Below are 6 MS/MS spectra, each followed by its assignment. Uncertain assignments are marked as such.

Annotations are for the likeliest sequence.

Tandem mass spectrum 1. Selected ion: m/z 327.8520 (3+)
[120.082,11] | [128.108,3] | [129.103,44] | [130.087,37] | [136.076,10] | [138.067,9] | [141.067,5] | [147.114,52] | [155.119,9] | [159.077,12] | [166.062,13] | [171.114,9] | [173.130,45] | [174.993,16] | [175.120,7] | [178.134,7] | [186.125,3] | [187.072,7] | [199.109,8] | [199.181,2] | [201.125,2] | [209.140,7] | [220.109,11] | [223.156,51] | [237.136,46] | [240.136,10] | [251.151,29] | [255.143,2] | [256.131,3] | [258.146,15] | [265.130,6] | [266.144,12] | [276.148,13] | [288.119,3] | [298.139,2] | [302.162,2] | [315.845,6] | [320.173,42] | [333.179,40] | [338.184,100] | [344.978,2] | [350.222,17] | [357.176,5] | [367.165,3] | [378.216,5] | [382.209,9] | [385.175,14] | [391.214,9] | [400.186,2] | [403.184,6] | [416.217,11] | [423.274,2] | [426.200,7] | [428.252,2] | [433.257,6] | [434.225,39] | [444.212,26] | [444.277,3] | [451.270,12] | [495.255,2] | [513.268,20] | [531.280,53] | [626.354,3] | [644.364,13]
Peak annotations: 147.11 -> y(1) +K, 333.18 -> y(3) +GE, 434.23 -> y(4) +T, 531.28 -> y(5) +P, 266.14 -> y(5)^2, 644.36 -> y(6) +I, 391.21 -> y(7)^2 +H, 201.13 -> b(2) +TV, 338.18 -> b(3) +H, 451.27 -> b(4) +I, 129.10 -> y(1)-H2O, 130.09 -> y(1)-NH3, 258.15 -> y(2)-H2O, 416.22 -> y(4)-H2O, 513.27 -> y(5)-H2O, 626.35 -> y(6)-H2O, 382.21 -> y(7)-H2O^2, 320.17 -> b(3)-H2O, 433.26 -> b(4)-H2O, 173.13 -> a(2), 423.27 -> a(4), 141.07 -> int(TG-H2O), 159.08 -> int(TG), 171.11 -> int(PT-CO), 187.07 -> int(GE), 199.11 -> int(PT), 209.14 -> int(VH-CO), 223.16 -> int(HI-CO), 237.14 -> int(VH), 251.15 -> int(HI), 256.13 -> int(PTG), 288.12 -> int(TGE), 350.22 -> int(VHI), 385.18 -> int(PTGE)
Leading candidate: TVHIPTGEK 99%
Mods: none; Matched intensity: 79%; Cleavages seen: 6 of 8; Measured neutral mass: 980.534 Da

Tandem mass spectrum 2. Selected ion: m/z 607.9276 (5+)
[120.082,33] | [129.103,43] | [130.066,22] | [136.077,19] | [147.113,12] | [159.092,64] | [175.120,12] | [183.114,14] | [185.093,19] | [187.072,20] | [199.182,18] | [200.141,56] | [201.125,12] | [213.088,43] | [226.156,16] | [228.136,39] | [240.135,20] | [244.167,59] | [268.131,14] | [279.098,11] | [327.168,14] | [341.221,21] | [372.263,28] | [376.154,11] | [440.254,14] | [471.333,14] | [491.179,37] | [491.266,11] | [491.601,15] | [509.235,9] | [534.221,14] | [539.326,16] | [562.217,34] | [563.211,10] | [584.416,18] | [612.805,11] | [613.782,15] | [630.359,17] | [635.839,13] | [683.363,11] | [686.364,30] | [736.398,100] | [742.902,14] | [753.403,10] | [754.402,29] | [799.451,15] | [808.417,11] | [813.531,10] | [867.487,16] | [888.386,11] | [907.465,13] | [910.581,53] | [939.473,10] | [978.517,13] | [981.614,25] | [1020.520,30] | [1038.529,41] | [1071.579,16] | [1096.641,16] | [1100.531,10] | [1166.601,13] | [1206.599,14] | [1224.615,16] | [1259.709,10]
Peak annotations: 147.11 -> y(1) +K, 244.17 -> y(2) +P, 372.26 -> y(3) +K, 471.33 -> y(4) +V, 584.42 -> y(5) +L, 813.53 -> y(7) +TQ, 910.58 -> y(8) +P, 981.61 -> y(9) +A, 1096.64 -> y(10) +D, 1259.71 -> y(11) +Y, 630.36 -> y(11)^2, 736.40 -> y(13)^2 +PD, 491.27 -> y(13)^3, 187.07 -> b(2) +EG, 1038.53 -> b(11), 1224.62 -> b(12) +W, 612.81 -> b(12)^2, 129.10 -> y(1)-H2O, 226.16 -> y(2)-H2O, 268.13 -> b(3)-H2O, 1020.52 -> b(11)-H2O, 1206.60 -> b(12)-H2O, 185.09 -> int(PD-CO), 200.14 -> int(LN-CO), 213.09 -> int(PD), 228.14 -> int(LN), 279.10 -> int(DY), 327.17 -> int(PTQ), 341.22 -> int(LNI), 376.15 -> int(PDY), 440.25 -> int(PTQL), 491.18 -> int(PDYD), 539.33 -> int(PTQLV), 562.22 -> int(PDYDA), 136.08 -> Imm-Y, 159.09 -> Imm-W, 491.60 -> y(13)^3 M+1
Leading candidate: EGVSTAVSHGLWLNIPDYDAPTQLVKPK 99%
Mods: none; Matched intensity: 71%; Cleavages seen: 14 of 27; Measured neutral mass: 3034.602 Da

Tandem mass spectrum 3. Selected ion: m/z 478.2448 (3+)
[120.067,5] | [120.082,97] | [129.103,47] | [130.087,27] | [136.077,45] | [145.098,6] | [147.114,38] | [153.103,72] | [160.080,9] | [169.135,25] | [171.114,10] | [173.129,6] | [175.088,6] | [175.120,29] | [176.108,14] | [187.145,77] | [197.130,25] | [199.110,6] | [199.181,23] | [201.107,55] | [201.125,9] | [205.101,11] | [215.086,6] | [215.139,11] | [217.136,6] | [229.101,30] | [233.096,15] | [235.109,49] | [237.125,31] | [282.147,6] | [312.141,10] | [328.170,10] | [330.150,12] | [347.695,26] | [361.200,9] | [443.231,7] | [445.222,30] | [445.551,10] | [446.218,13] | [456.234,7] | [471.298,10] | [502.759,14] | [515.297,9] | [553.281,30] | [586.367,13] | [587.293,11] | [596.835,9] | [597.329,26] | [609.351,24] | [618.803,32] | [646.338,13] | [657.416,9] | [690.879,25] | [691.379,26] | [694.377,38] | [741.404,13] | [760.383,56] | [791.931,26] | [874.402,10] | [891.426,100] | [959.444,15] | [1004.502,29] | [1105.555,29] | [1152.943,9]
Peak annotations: 147.11 -> y(1) +K, 515.30 -> y(4) +RPD, 646.34 -> y(5) +M, 760.38 -> y(6) +N, 891.43 -> y(7) +M, 446.22 -> y(7)^2, 1004.50 -> y(8) +I, 502.76 -> y(8)^2, 1105.56 -> y(9) +T, 553.28 -> y(9)^2, 618.80 -> y(10)^2 +M, 445.22 -> y(11)^3 +P, 197.13 -> b(2) +VP, 328.17 -> b(3) +M, 129.10 -> y(1)-H2O, 130.09 -> y(1)-NH3, 874.40 -> y(7)-NH3, 169.14 -> a(2), 312.14 -> int(PMT-H2O), 330.15 -> int(PMT)
Leading candidate: VPMTIMNMRPDK 99%
Mods: none; Matched intensity: 37%; Cleavages seen: 9 of 11; Measured neutral mass: 1431.713 Da

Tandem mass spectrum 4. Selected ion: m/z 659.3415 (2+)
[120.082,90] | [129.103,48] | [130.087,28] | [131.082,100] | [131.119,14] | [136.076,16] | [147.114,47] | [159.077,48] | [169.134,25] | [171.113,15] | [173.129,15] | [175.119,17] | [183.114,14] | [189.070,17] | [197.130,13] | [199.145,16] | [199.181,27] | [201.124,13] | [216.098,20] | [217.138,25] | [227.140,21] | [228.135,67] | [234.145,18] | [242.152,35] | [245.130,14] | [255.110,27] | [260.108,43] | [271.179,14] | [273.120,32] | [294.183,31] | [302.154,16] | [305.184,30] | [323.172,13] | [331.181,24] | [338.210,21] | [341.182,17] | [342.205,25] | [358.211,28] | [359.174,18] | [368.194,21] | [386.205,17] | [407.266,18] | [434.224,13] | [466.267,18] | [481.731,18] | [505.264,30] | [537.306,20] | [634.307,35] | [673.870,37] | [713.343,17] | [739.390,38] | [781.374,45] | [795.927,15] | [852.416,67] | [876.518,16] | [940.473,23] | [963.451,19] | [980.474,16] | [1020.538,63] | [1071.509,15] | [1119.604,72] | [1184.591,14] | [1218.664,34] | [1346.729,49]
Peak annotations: 147.11 -> y(1) +K, 234.15 -> y(2) +S, 305.18 -> y(3) +A, 434.22 -> y(4) +E, 505.26 -> y(5) +A, 634.31 -> y(6) +E, 781.37 -> y(7) +F, 852.42 -> y(8) +A, 980.47 -> y(9) +Q, 338.21 -> b(3) +[Gln->pyro-Glu]-QII, 466.27 -> b(4) +Q, 537.31 -> b(5) +A, 129.10 -> y(1)-H2O, 130.09 -> y(1)-NH3, 963.45 -> y(9)-NH3, 481.73 -> y(9)-H2O^2, 197.13 -> a(2), 120.08 -> Imm-F
Leading candidate: [Gln->pyro-Glu]-QIIQAFEAEASK 99%
Mods: cyclisation to pyroglutamate on the N-terminus; Matched intensity: 31%; Cleavages seen: 9 of 11; Measured neutral mass: 1316.668 Da

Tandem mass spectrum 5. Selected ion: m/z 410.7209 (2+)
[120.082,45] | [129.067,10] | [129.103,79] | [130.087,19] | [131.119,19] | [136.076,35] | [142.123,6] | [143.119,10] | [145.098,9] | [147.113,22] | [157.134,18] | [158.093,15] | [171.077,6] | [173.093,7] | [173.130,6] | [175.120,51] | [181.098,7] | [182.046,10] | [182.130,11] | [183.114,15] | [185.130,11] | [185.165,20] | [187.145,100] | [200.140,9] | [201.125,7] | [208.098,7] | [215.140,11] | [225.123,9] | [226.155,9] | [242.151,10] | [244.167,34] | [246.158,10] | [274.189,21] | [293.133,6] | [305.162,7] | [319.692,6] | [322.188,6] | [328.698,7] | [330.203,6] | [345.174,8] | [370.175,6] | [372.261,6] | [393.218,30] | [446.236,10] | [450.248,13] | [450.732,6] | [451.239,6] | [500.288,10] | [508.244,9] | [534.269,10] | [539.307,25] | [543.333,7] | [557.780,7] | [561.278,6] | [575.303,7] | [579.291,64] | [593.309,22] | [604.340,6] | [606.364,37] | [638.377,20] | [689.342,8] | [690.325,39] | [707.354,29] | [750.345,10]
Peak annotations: 147.11 -> y(1) +K, 593.31 -> y(5), 707.35 -> y(6) +N, 446.24 -> b(4), 129.10 -> y(1)-H2O, 130.09 -> y(1)-NH3, 690.33 -> y(6)-NH3, 200.14 -> a(2), 120.08 -> Imm-F
Leading candidate: LNFANNK 45%; alternatively QVFAEAR 30%
Measured neutral mass: 819.427 Da

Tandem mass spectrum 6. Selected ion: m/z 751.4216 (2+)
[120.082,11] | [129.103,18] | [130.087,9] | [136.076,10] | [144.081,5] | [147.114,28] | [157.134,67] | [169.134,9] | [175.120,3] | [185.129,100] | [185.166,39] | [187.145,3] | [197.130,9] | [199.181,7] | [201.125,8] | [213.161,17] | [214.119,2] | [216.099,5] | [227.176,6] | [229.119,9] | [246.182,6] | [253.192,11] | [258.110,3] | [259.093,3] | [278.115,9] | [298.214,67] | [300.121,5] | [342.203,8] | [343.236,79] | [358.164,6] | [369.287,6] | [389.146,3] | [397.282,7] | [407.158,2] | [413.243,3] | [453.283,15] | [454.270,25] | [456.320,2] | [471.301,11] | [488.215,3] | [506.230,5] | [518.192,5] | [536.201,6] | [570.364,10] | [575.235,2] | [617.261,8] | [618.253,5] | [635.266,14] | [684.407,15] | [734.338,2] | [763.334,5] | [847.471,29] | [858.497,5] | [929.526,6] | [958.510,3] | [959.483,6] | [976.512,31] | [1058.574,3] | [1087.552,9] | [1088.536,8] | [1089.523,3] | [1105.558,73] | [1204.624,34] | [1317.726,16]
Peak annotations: 147.11 -> y(1) +K, 246.18 -> y(2) +V, 343.24 -> y(3) +P, 570.36 -> y(5) +VQ, 684.41 -> y(6) +N, 847.47 -> y(7) +Y, 976.51 -> y(8) +E, 1105.56 -> y(9) +E, 1204.62 -> y(10) +V, 185.13 -> b(2) +AI, 298.21 -> b(3) +L, 397.28 -> b(4) +V, 129.10 -> y(1)-H2O, 130.09 -> y(1)-NH3, 453.28 -> y(4)-H2O, 454.27 -> y(4)-NH3, 958.51 -> y(8)-H2O, 959.48 -> y(8)-NH3, 1087.55 -> y(9)-H2O, 1088.54 -> y(9)-NH3, 157.13 -> a(2), 369.29 -> a(4), 169.13 -> int(PV-CO), 185.17 -> int(LV-CO), 197.13 -> int(PV), 199.18 -> int(IL-CO), 201.13 -> int(VE-CO), 213.16 -> int(LV), 214.12 -> int(NV), 227.18 -> int(IL), 229.12 -> int(VE), 259.09 -> int(EE), 278.12 -> int(YN), 342.20 -> int(LVE), 358.16 -> int(VEE), 389.15 -> int(EYN-H2O), 407.16 -> int(EYN), 506.23 -> int(EYNV), 536.20 -> int(EEYN), 136.08 -> Imm-Y
Leading candidate: AILVEEYNVQPVK 99%
Mods: none; Matched intensity: 85%; Cleavages seen: 10 of 12; Measured neutral mass: 1500.829 Da

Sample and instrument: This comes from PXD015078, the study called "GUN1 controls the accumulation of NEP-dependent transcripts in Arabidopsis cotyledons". Origin (species): Arabidopsis thaliana. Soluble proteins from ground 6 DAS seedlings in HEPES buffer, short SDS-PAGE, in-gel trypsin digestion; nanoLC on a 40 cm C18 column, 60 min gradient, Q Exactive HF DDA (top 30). Peptides were generated by digestion with trypsin.